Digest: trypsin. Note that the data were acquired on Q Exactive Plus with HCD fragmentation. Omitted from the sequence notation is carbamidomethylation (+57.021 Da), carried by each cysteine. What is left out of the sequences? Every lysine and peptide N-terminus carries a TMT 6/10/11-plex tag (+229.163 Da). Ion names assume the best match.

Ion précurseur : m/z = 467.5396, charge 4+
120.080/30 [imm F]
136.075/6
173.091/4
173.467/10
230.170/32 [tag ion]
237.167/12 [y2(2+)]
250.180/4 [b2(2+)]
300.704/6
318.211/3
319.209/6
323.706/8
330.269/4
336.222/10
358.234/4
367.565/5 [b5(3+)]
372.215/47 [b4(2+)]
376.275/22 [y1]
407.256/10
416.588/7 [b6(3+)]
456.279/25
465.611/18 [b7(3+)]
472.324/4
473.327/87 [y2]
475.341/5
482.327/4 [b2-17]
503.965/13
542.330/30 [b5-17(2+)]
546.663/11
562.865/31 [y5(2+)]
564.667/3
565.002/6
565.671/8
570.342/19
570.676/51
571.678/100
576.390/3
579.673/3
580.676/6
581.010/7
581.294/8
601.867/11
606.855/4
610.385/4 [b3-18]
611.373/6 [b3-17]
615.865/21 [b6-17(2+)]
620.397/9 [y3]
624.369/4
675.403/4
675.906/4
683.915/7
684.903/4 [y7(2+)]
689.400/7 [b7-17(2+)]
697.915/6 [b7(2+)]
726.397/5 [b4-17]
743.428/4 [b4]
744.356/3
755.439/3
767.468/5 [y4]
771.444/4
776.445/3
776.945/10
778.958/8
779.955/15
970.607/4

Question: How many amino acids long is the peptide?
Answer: 9 residues long.

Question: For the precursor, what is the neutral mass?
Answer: Subtract 1.00728 from the m/z and multiply the result by 4: 1866.129 Da.

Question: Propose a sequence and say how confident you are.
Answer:
* LREDKFFPK [99%]

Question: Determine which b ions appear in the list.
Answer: b2, b4, b5, b6 and b7.